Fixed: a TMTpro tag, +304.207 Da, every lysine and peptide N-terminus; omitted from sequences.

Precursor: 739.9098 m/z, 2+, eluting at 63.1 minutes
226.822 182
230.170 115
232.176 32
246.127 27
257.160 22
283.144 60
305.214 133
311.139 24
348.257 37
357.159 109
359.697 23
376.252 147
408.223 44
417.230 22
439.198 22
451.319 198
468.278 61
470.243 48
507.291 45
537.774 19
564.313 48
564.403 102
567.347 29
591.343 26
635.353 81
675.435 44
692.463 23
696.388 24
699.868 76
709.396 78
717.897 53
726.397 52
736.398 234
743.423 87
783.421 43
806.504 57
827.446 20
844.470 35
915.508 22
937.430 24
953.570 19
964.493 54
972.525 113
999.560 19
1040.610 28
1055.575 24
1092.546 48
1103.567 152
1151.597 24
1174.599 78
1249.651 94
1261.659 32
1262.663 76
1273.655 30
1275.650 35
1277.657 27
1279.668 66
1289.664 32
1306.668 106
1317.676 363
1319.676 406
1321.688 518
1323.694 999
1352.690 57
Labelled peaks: y6 743.423, y7 844.470, y8 915.508, y9 972.525, y10 1103.567, b1 376.252, b2 507.291, b3 564.313, b4 635.353, b5 736.398, b7 964.493, b8 1092.546, y2-NH3 257.160, y6-NH3 726.397, y7-NH3 827.446, a1 348.257, int. PMQ 357.159, int. PMQI 470.243, tag ion 305.214
Match: AMGATPMQIVR (almost certain, 99%)
Precursor mass error: -1.3 ppm | Share of listed intensity explained: 25% | Neutral mass: 1477.805 Da

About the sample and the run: Peptides were generated by digestion with trypsin. For these measurements the instrument was Orbitrap Fusion Lumos.